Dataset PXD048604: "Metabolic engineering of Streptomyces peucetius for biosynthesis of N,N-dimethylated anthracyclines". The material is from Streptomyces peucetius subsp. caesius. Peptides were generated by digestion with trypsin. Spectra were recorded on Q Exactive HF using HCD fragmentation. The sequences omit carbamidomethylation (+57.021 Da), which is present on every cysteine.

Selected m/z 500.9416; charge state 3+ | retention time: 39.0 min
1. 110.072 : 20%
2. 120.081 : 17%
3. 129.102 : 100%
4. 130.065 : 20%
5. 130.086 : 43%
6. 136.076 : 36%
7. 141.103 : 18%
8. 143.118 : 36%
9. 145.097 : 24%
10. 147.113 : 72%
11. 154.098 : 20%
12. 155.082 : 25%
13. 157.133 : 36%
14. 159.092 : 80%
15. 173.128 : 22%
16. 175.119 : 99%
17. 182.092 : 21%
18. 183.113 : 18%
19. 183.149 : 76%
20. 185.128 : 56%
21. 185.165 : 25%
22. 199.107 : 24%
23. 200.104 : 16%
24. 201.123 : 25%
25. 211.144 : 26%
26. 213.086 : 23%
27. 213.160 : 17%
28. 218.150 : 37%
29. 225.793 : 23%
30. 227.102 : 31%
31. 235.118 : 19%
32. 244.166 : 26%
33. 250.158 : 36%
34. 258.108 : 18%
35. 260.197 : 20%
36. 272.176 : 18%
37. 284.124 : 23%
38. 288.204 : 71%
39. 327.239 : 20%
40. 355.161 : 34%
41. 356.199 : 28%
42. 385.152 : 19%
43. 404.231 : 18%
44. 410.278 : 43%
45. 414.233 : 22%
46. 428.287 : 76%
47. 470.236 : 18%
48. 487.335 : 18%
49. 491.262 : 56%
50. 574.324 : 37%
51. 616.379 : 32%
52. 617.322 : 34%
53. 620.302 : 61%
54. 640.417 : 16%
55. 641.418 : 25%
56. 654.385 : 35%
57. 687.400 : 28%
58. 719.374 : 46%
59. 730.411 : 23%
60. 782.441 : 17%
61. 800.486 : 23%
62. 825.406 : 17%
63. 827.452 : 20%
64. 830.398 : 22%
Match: KVVTPEQVESWAK
Posterior probability: 99%
Calculated mass: 1499.7984 Da
Mass error: +3.0 ppm
Explained intensity: 38%
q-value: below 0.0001
Source protein: Ferric nitrobindin-like protein (OGH68_16850, A0ABY6I7N0)
Residues: 164-176
Observed mass: 1499.803 Da
Peak assignments: 129.102 = y1-H2O+; 159.092 = Imm-W; 428.287 = b4+; 147.113 = y1+; 620.302 = y5+; 491.262 = y4+; 719.374 = y6+; 130.086 = y1-NH3+; 410.278 = b4-H2O+; 218.150 = y2+; 654.385 = b6+; 355.161 = int PEQ; 211.144 = b2-NH3+; 201.123 = y2-NH3+; 830.398 = y7-NH3+; 327.239 = b3+; 404.231 = y3+; 782.441 = b7+